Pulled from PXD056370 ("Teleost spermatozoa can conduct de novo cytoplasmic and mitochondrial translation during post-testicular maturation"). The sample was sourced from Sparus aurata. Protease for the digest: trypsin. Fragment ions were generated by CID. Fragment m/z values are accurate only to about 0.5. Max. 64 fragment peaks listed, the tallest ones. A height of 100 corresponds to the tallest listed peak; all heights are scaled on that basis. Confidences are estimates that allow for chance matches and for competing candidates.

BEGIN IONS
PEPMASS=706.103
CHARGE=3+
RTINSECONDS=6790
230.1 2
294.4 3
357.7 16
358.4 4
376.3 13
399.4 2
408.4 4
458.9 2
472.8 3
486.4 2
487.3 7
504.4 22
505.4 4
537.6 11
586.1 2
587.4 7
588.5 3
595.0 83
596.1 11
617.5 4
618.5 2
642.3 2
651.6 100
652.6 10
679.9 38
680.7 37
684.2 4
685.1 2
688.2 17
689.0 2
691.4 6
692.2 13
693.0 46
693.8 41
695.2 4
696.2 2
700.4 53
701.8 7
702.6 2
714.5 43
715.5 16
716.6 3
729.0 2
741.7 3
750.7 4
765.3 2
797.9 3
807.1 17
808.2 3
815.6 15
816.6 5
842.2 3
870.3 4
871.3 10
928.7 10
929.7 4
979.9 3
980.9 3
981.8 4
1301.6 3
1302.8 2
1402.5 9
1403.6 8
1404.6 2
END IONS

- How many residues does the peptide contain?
  It contains 12 residues.

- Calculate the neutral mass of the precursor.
  2115.287 Da. Working: subtract the proton mass 1.00728 from the m/z, then multiply by 3.

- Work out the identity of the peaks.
  651.6 is b7(2+), 595.0 is b6(2+), 700.4 is prec-H2O(3+), 693.0 is b8-H2O(2+), 714.5 is y4, 504.4 is y2, 807.1 is b10(2+), 715.5 is y4 13C, 357.7 is y4(2+), 815.6 is y5, 376.3 is y1, 537.6 is b5(2+), 928.7 is y6, 871.3 is b11(2+), 487.3 is y2-NH3, 816.6 is y5 13C, 505.4 is y2 13C, 750.7 is b9(2+), 617.5 is y3, 929.7 is y6 13C, 408.4 is y5(2+), 472.8 is b4(2+), 294.4 is b1(2+), 586.1 is b6-H2O(2+), 486.4 is y2-H2O, 618.5 is y3 13C

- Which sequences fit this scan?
  [TMT6plex]-K[TMT6plex]PIFEDLTPIQK[TMT6plex]
Confidence: 99%
Lower-ranked matches: none found

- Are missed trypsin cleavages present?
  No, none.

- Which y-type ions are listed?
  y1, y2, y3, y4, y5 and y6.